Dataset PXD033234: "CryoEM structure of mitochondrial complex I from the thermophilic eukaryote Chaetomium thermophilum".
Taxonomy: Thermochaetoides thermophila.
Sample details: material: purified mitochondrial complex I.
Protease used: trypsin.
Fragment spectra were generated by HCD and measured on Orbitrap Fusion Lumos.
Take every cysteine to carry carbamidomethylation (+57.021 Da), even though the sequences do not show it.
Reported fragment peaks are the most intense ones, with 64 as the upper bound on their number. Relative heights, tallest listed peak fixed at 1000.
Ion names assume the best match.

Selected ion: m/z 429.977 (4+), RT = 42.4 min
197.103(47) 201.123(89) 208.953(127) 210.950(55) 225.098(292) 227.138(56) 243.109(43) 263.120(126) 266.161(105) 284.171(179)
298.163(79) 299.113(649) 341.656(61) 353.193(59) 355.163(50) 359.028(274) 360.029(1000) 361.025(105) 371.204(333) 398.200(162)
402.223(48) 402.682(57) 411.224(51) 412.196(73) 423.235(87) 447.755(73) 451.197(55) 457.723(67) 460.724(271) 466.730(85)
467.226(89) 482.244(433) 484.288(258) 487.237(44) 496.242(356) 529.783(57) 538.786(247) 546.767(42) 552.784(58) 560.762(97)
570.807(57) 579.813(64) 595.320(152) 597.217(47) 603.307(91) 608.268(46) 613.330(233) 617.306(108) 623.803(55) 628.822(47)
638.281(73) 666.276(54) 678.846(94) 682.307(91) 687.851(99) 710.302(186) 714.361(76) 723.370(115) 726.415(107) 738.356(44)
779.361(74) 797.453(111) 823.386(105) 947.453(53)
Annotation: 284.171 -> y2+ +HK | 371.204 -> y3+ +S | 484.288 -> y4+ +I | 613.330 -> y5+ +E | 726.415 -> y6+ +L | 797.453 -> y7+ +A | 447.755 -> y8++ +P | 687.851 -> y12++ | 723.370 -> y13++ +A | 201.123 -> b2+ +IS | 597.217 -> b6+ | 710.302 -> b7+ +I | 823.386 -> b8+ +I | 266.161 -> y2-H2O+ | 353.193 -> y3-H2O+ | 595.320 -> y5-H2O+ | 298.163 -> y5-H2O++ | 678.846 -> y12-H2O++ | 714.361 -> y13-H2O++ | 682.307 -> a7+ | 411.224 -> int(PALE) | 467.226 -> int(EISH)
Rank 1: ISAATDIIPALEISHK with a calcium ion in place of two protons (+37.947 Da) (unlocalised)
Estimated probability: 0.90
Next best: n/a
Protein's organism: Chaetomium thermophilum; Observed mass: 1715.879 Da